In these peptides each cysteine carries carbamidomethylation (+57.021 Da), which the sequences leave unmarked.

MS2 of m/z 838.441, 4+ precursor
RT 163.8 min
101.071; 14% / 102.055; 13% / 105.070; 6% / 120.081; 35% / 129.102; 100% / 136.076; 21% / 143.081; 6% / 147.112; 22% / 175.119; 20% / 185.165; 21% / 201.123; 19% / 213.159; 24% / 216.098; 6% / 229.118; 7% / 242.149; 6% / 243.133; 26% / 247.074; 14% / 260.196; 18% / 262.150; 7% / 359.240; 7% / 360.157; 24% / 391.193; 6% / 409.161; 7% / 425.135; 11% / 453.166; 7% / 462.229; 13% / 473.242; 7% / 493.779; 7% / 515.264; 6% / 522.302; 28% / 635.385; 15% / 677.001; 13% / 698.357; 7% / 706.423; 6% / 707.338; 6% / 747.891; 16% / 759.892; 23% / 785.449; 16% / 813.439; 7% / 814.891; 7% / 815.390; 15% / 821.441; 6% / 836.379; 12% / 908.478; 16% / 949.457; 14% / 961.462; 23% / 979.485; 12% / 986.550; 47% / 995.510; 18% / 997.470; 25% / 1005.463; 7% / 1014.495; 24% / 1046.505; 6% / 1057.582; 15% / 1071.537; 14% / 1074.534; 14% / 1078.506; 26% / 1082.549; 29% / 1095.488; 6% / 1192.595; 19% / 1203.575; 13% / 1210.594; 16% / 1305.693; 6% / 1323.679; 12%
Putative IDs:
1. AALSAGKVSPETVDSVIMGNVLQSSSDAIYLAR isolated at M+1	0.90
Formula: C144H241N39O50S
Theoretical neutral mass: 3348.7235 Da
Share of listed intensity explained: 31%
From protein: 3-ketoacyl-CoA thiolase, mitochondrial (ACAA2, P42765)
Residues: 39-71
Taxon: Homo sapiens
Neutral mass: 3349.735 Da (M+1 peak)
Peak assignments: imm Q 101.071; imm E 102.055; imm Y 136.076; b2+ 143.081; y1+ 175.119; internal-SAG 216.098; y3+ 359.240; y4+ 522.302; y5+ 635.385; b15-H2O++ 698.357; y6+ 706.423; b16-H2O++ 747.891; y14-H2O++ 759.892; b9+ 785.449; b17++ 813.439; y7+ 821.441; y8+ 908.478; y9+ 995.510; y10+ 1082.549; y11-H2O+ 1192.595; y11+ 1210.594; y12+ 1323.679

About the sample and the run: The sample material stems from Homo sapiens. The sample: method: strong cation exchange fractionation; extract: strong cation exchange peptide fraction; fraction: SCX fraction 5. Enzyme used for proteolysis: trypsin. Ions fragmented via HCD.